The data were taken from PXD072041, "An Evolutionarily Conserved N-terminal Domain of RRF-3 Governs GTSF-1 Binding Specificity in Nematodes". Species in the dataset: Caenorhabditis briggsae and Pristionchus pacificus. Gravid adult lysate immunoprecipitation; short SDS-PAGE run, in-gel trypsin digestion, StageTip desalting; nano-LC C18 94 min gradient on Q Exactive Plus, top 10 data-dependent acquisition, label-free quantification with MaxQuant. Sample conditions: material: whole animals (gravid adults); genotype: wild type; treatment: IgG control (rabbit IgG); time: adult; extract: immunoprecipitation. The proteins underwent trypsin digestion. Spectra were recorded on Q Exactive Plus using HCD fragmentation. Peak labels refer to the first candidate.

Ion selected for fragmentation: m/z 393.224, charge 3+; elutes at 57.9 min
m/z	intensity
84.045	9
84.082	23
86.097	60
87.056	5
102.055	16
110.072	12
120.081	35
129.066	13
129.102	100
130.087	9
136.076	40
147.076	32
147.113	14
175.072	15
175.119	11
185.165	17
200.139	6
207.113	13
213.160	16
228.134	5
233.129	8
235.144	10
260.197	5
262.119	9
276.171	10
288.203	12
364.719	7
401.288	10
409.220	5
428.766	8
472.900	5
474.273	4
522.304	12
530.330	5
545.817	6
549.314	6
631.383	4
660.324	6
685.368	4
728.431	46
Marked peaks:
| m/z | ion |
|---|---|
| 175.119 | y1 +R |
| 288.203 | y2 +L |
| 401.288 | y3 +I |
| 530.330 | y4 +E |
| 631.383 | y5 +T |
| 728.431 | y6 +P |
| 364.719 | y6++ |
| 428.766 | y7++ +K |
| 545.817 | y9++ +SF |
| 175.072 | b2 +SS |
| 147.076 | a2 |
| 474.273 | internal FKPT |
| 84.045 | imm E-H2O |
| 84.082 | imm K-NH3 |
| 86.097 | imm L/I |
| 102.055 | imm E |
| 120.081 | imm F |
Assignment: SSFKPTEILR
Chance of being right: 99%
Molecular formula: C53H88N14O16 | Calculated mass: 1176.6503 Da | Intensity explained: 48% | Bond coverage: 9 of 9 | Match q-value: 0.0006 | Stretches of unproven order: none